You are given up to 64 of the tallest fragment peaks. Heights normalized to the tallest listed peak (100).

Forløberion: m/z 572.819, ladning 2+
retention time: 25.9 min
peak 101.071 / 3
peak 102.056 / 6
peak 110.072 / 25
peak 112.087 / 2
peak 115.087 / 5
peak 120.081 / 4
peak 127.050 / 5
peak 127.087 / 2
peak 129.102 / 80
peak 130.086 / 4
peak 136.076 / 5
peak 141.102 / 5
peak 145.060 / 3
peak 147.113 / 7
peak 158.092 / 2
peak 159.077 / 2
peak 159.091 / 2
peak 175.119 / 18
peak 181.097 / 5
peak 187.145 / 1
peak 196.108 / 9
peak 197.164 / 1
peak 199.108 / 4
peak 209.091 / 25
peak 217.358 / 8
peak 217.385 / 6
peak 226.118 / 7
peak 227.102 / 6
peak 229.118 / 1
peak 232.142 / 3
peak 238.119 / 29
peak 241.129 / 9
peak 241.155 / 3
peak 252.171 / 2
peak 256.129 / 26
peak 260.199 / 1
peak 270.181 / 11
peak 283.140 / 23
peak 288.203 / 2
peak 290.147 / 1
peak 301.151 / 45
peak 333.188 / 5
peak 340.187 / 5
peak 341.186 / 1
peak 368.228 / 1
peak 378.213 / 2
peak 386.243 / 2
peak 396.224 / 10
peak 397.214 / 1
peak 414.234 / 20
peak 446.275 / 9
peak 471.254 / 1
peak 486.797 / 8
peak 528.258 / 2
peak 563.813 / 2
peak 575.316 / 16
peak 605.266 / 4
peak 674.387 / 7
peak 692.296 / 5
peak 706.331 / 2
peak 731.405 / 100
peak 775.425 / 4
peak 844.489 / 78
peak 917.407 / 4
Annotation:
y1 +R 175.12
y2 +G 232.14
y3 +T 333.19
y4 +L 446.28
y5 +E 575.32
y6 +V 674.39
y7 +G 731.41
y8 +I 844.49
y9(2+) +K 486.80
b2 +(+57.02)-DK 301.15
b3 +I 414.23
b4 +G 471.25
y1-NH3 158.09
b2-H2O 283.14
b3-H2O 396.22
b6-H2O(2+) 341.19
a1 145.06
a3 386.24
parent-H2O(2+) 563.81
internal TG 159.08
internal VE 229.12
internal IGV 270.18
imm E 102.06
imm R-NH3 112.09
First choice: (+57.02)-DKIGVELTGR
ID confidence: more likely than not, 70%
Next best: D(+57.02)KIGVELTGR (less likely, 15%); other (less likely, 15%)
The peaks do not settle the modification site.
Precursor neutral mass: 1143.623 Da

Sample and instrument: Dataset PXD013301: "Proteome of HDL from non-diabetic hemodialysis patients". Sample species: Homo sapiens. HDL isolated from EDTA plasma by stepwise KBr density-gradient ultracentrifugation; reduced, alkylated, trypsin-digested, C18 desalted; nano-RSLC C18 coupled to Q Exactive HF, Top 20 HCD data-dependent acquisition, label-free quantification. Proteins were proteolysed with trypsin.